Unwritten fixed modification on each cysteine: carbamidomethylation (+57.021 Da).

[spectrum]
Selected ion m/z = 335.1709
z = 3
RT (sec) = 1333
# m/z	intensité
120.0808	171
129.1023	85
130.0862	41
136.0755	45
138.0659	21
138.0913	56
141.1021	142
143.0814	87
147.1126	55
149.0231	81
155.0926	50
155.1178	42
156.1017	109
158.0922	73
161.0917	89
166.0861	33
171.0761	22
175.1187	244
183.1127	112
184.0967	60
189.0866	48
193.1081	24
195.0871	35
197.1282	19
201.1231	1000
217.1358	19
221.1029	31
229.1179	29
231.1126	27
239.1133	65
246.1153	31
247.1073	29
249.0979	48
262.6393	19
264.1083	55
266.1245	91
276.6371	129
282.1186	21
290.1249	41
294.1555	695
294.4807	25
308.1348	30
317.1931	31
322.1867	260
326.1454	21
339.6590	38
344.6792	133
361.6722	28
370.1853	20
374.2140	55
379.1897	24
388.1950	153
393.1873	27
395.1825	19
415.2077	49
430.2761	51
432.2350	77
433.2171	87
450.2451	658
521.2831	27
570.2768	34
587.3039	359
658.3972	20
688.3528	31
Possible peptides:
  DLSTHQFR 0.99
Elemental formula: C43H66N14O14
Calculated monoisotopic mass: 1002.4883 Da
Backbone bonds with an ion: 6 of 7
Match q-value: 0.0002
Protein match: Nucleoporin NUP159 (NUP159, P40477)
Position in protein: 1333-1340
Protein's organism: Saccharomyces cerevisiae
Precursor neutral mass: 1002.491 Da
Stretches of unproven order: D1-L2
Peak labels:
y1: 175.12
y2: 322.19
y3: 450.25
y4: 587.30
y4 2+: 294.16
y5: 688.35
y5 2+: 344.68
y6 2+: 388.20
b2: 229.12
y1-NH3: 158.09
y3-H2O: 432.24
y3-NH3: 433.22
y4-NH3: 570.28
y6-H2O 2+: 379.19
a2: 201.12
int. ST-CO: 161.09
int. ST-H2O: 171.08
int. ST: 189.09
int. TH-H2O: 221.10
int. TH: 239.11
int. HQ: 266.12
int. STH-H2O: 308.13
int. STH: 326.15
imm(F): 120.08

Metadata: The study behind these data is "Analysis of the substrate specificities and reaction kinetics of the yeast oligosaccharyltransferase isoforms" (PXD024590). Taxon: Saccharomyces cerevisiae. Proteins were cut into peptides with trypsin. The measurements used Q Exactive as the mass spectrometer and HCD for fragmentation.